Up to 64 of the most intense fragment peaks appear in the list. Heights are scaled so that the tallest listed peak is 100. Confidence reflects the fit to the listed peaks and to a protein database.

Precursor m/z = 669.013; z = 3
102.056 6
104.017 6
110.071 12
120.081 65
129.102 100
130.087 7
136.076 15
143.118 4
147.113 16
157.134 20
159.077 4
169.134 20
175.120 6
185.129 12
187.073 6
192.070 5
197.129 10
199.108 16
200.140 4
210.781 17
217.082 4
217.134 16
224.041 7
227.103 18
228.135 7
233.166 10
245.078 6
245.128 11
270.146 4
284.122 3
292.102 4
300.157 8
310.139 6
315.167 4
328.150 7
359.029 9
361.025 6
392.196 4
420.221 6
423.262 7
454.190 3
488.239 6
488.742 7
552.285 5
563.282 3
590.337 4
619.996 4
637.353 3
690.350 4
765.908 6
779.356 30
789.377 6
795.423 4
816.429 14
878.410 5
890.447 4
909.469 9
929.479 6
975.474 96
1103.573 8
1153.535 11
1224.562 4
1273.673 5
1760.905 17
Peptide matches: {"FPETSGIGIKPVSEE(+14.02)GTSR": "favoured", "FPETSGIGIKPVSE(+14.02)EGTSR": "outside chance"}
Too few site-determining ions to place the modification firmly.
Neutral mass: 2004.017 Da
Matched peaks under the best match:
975.47: y9+
120.08: imm(F)
779.36: y7+
169.13: internal-PV-CO
227.10: internal-PE
1760.91: y17+
217.13: a2+
199.11: internal-PE-CO
816.43: y16++
245.13: b2+
197.13: internal-PV
1103.57: y10+
488.74: y9++ isotope
328.15: internal-PET
228.14: internal-GIG
310.14: internal-PET-H2O
102.06: imm(E)
175.12: y1+
488.24: y9++
765.91: y15++
929.48: y18++
420.22: y4+
789.38: b8+
878.41: y8+
1273.67: y12+
552.29: y10++
217.08: internal-SE
159.08: internal-GT
315.17: internal-SGIG
637.35: y12++
563.28: y5+

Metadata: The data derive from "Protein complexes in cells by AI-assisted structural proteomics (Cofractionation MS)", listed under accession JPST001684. Sample from Bacillus subtilis subsp. subtilis str. 168. The sample: strain: 168. Cleavage enzyme: trypsin. The instrument used was Q Exactive.